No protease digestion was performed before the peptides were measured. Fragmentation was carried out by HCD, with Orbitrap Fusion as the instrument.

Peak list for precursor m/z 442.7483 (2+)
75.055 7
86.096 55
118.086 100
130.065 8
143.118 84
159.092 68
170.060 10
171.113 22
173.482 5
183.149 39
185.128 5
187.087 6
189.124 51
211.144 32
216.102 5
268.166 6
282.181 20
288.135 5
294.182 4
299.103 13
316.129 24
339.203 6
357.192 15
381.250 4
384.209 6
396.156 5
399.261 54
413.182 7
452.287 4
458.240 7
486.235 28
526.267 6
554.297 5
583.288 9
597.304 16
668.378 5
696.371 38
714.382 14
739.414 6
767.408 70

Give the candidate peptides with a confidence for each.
{"GIWEPLAV": "confident"}

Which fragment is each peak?
86.096 imm. L/I, 118.086 y1, 143.118 a2, 159.092 imm. W, 171.113 b2, 183.149 internal-PL-CO, 185.128 internal-LA, 189.124 y2, 211.144 internal-PL, 282.181 internal-PLA, 288.135 internal-WE-CO, 316.129 internal-WE, 357.192 b3, 381.250 y4-H2O, 399.261 y4, 413.182 internal-WEP, 458.240 a4, 486.235 b4, 526.267 internal-IWEP, 583.288 b5, 668.378 a6, 696.371 b6, 714.382 y6, 739.414 a7, 767.408 b7

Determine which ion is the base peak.
You are looking at y1 at m/z 118.086, which corresponds to the last residue (V), charge 1+.